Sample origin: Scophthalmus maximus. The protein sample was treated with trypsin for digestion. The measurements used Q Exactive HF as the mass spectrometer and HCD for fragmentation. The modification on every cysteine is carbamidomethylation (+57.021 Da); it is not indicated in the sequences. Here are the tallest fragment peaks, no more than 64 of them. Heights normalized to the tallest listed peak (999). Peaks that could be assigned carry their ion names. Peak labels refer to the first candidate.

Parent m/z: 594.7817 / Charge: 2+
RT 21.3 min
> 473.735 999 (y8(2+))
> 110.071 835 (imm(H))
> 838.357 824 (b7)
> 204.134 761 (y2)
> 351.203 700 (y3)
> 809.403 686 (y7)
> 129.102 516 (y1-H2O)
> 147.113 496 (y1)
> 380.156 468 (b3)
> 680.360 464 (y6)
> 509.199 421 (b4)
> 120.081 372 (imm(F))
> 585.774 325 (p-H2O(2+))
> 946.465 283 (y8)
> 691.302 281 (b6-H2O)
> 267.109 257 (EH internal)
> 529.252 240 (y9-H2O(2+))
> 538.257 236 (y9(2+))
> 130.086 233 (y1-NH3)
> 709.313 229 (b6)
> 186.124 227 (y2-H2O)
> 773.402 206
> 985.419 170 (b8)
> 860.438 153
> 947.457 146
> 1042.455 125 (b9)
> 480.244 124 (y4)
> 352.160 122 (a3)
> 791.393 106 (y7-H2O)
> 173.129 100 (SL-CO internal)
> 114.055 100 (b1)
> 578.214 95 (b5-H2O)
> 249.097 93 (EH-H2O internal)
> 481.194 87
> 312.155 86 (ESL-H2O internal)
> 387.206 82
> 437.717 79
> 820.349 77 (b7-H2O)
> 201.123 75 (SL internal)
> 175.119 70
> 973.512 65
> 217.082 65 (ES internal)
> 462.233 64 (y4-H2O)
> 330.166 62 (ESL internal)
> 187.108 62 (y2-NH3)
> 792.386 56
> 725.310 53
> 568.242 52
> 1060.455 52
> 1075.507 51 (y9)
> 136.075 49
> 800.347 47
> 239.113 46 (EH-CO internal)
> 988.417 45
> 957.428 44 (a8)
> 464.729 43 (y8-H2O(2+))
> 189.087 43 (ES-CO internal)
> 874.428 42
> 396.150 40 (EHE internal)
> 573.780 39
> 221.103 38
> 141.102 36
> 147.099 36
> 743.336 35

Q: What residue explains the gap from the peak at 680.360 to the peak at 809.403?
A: Subtraction gives 129.043, which matches the residue mass of glutamate (E) (129.043).

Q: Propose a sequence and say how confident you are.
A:
  (+42.01)-AEHESLEFGK, 0.99

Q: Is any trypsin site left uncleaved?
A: No missed sites.